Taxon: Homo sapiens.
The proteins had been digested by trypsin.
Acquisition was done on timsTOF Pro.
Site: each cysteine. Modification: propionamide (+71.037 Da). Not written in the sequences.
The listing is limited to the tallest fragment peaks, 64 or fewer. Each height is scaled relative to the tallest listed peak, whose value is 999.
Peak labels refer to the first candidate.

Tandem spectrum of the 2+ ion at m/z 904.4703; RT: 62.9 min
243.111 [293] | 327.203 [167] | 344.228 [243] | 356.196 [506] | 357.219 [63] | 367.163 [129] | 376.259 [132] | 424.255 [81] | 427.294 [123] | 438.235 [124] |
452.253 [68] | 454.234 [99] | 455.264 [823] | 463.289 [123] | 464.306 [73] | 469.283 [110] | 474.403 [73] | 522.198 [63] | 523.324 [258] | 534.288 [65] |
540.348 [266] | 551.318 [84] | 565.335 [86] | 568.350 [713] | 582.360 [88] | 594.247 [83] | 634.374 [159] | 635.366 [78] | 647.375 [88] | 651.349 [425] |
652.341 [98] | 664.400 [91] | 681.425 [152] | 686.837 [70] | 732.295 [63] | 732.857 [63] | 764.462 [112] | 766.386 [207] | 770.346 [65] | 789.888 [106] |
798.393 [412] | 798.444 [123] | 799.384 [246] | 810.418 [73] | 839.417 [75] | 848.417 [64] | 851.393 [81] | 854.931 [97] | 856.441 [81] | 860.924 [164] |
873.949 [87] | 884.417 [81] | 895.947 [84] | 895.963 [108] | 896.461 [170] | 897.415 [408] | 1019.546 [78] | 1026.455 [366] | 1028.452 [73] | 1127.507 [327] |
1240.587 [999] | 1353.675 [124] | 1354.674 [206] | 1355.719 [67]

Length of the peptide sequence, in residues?
A total of 16 residues.

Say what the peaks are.
376.26 y3 +TKK, 463.29 y4 +S, 651.35 y6 +GM, 766.39 y7 +D, 897.42 y8 +M, 1026.46 y9 +E, 1127.51 y10 +T, 1240.59 y11 +L, 1353.68 y12 +I, 798.39 y14++ +NQ, 854.93 y15++ +I, 327.20 b3 +VIN, 455.26 b4 +Q, 568.35 b5 +I, 681.43 b6 +L, 732.86 y13-NH3++, 789.89 y14-NH3++, 438.24 b4-NH3, 551.32 b5-NH3, 664.40 b6-NH3, 764.46 b7-H2O, 540.35 a5, 895.95 p-NH3++, 243.11 int NQ, 356.20 int INQ

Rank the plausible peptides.
VINQILTEMDGMSTKK (99%)

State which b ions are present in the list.
b3, b4, b5 and b6.